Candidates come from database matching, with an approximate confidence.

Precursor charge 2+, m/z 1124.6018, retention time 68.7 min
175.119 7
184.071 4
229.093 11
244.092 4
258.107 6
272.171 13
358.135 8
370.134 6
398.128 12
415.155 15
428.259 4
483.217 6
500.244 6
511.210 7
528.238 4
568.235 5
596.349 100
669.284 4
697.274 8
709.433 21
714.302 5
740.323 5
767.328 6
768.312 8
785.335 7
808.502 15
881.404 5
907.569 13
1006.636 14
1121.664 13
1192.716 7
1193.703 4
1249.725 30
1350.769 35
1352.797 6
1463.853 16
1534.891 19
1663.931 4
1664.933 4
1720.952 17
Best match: GNE(cam)GLGEALTGADVVVIPAGVPR (0.20); (cam)-GNEGLGEALTGADVVVIPAGVPR (0.10); none of these (0.70)
The fragments leave the site open.
Ions assigned under the best match: y1 175.119 | y2 272.171 | y4 428.259 | y6 596.349 | y7 709.433 | y8 808.502 | y9 907.569 | y10 1006.636 | y11 1121.664 | y13 1249.725 | y14 1350.769 | y15 1463.853 | y16 1534.891 | y17 1663.931 | y18 1720.952 | b3 358.135 | b4 415.155 | b5 528.238 | b7 714.302 | b8 785.335 | b4-NH3 398.128 | b5-NH3 511.210 | b6-NH3 568.235 | b7-NH3 697.274 | b8-H2O 767.328 | b8-NH3 768.312 | b9-NH3 881.404 | a5 500.244 | int. E(cam)G 244.092 | int. GEA 258.107 | y17 M+1 1664.933

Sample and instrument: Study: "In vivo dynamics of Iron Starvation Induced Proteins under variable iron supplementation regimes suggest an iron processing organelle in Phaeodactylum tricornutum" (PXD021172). The analysed material came from Phaeodactylum tricornutum. Sample details: material: cells. The protein sample was treated with trypsin for digestion. Instrument of acquisition: Q Exactive Plus.